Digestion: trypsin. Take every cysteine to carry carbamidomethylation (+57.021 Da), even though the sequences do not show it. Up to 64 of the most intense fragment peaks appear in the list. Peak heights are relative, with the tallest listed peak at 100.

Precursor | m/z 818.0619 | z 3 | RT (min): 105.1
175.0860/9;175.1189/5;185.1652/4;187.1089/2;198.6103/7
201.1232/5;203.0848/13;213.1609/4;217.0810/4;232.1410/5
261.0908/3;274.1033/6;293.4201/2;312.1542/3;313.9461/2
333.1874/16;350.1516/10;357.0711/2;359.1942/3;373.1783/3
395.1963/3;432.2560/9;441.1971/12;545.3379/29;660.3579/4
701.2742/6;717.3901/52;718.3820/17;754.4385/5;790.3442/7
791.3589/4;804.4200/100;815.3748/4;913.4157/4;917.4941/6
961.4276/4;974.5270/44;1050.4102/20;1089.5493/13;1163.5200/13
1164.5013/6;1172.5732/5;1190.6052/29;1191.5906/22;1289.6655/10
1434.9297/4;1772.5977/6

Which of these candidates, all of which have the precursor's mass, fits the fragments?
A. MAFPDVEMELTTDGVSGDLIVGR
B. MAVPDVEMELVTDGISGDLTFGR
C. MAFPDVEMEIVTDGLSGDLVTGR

Option C, MAFPDVEMEIVTDGLSGDLVTGR. Number of matched b and y ions: 8 for A, 3 for B and 19 for C.

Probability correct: 0.99
Fragment annotation:
m/z 175.1189: y1
m/z 232.1410: y2
m/z 333.1874: y3
m/z 432.2560: y4
m/z 545.3379: y5
m/z 660.3579: y6
m/z 717.3901: y7
m/z 359.1942: y7++
m/z 804.4200: y8
m/z 917.4941: y9
m/z 974.5270: y10
m/z 1089.5493: y11
m/z 1190.6052: y12
m/z 1289.6655: y13
m/z 203.0848: b2
m/z 350.1516: b3
m/z 790.3442: b7
m/z 1050.4102: b9
m/z 1163.5200: b10
m/z 1172.5732: y12-H2O
m/z 185.1652: int. IV-CO
m/z 201.1232: int. VT
m/z 213.1609: int. IV
m/z 217.0810: int. TD
m/z 261.0908: int. EM
m/z 274.1033: int. TDG
m/z 312.1542: int. PDV
m/z 441.1971: int. PDVE